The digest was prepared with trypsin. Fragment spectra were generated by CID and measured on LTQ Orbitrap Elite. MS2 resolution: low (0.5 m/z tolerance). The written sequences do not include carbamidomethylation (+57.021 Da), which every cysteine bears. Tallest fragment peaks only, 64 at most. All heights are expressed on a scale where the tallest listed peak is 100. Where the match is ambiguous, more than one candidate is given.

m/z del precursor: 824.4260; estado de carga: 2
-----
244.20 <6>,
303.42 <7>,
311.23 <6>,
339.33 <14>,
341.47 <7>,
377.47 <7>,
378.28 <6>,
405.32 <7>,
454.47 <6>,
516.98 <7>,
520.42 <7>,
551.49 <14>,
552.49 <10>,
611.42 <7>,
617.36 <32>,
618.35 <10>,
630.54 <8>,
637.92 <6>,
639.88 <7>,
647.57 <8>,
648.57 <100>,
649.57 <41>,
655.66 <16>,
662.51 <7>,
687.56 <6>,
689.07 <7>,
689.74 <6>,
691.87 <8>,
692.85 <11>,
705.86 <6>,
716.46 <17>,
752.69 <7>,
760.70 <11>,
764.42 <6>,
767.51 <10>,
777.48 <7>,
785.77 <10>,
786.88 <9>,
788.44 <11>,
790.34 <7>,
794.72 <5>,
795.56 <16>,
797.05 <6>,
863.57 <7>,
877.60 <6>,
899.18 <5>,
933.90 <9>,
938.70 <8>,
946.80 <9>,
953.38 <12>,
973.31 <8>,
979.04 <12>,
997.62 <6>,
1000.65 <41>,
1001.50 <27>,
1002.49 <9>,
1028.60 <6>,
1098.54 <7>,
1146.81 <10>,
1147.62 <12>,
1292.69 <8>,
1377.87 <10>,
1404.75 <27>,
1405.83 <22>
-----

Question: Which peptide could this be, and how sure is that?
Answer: [-17.0265]-QQVYDVFHPPPLPK
Confidence: secure
Alternative assignments: n/a

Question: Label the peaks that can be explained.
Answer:
  244.20 y2
  311.23 a3
  339.33 b3
  454.47 y4
  551.49 y5
  617.36 b5
  618.35 b5 13C
  630.54 y6-H2O
  648.57 y6
  649.57 y6 13C
  655.66 y11++
  716.46 b6
  785.77 y7
  863.57 b7
  1000.65 b8
  1001.50 b8 13C
  1146.81 y10
  1404.75 b12
  1405.83 b12 13C

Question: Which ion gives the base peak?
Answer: m/z 648.57 = y6; the last 6 residues (PPPLPK), charge 1+.

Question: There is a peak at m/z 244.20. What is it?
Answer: The peak at m/z 244.20 is the ion y2, which here means the last 2 residues (PK), charge 1+.

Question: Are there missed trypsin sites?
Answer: It has none.